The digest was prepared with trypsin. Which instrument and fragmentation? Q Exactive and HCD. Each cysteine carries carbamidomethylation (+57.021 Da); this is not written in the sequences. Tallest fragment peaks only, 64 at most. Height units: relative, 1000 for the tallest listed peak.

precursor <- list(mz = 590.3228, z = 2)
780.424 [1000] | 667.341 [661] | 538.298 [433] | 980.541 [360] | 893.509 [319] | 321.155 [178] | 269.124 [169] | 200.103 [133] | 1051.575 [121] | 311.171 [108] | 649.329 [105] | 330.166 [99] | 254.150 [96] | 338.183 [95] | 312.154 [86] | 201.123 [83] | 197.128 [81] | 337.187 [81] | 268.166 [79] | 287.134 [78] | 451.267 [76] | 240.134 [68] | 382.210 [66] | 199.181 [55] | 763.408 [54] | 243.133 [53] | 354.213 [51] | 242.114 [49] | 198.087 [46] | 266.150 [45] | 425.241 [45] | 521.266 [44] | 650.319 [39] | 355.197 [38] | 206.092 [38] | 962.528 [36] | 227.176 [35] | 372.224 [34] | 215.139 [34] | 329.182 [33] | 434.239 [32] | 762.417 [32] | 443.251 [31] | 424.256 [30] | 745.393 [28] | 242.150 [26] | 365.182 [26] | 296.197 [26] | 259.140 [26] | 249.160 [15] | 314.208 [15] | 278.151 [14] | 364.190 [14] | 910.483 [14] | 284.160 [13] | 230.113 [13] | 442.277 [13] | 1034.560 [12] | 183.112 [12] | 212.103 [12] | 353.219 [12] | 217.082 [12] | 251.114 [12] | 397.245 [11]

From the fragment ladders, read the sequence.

Precursor neutral mass is 1178.631 Da (m/z 590.3228, charge state 2+).

y series, read from the C-terminus, starting from water plus a proton (19.018):
y2 338.183: +319.165 = a mass that would fit R + Y
y3 451.267: +113.084 = L/I
y4 538.298: +87.031 = S
y5 667.341: +129.043 = E
y6 780.424: +113.083 = L/I
y7 893.509: +113.085 = L/I
y8 980.541: +87.032 = S
y9 1051.575: +71.034 = A
From the final y ion to the whole peptide (MH+): 128.06 = a mass that would fit Q, or A + G

Reading from the N-terminal end, the b series starts at a proton (1.007):
b 200.103: +199.096 = a mass that would fit A + Q
b 287.134: +87.031 = S

Partial sequence: (128.06 Da)ASLLESL(319.165 Da). Read L as L or I.

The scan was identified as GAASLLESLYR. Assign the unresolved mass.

GA accounts for the 128.06 gap (calc. 128.059).
YR accounts for the 319.165 gap (calc. 319.164).
Calculated mass 1178.630 Da; observed 1178.631 Da.

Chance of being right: 99%
Labelled peaks:
mz,ion
780.42,y6
667.34,y5
538.30,y4
980.54,y8
893.51,y7
321.16,y2-NH3
269.12,b4-H2O
200.10,b3
1051.58,y9
649.33,y5-H2O
330.17,internal LES
338.18,y2
312.15,internal LES-H2O
201.12,internal SL
287.13,b4
451.27,y3
382.21,b5-H2O
199.18,internal LL-CO
243.13,internal LE
521.27,y4-NH3
650.32,y5-NH3
962.53,y8-H2O
227.18,internal LL
215.14,internal LE-CO
434.24,y3-NH3
762.42,y6-H2O
443.25,internal SLLE
296.20,internal SLL-H2O
259.14,a4
314.21,internal SLL
364.19,internal SLY
230.11,internal AAS
1034.56,y9-NH3
183.11,internal SL-H2O
212.10,internal AAS-H2O
217.08,internal ES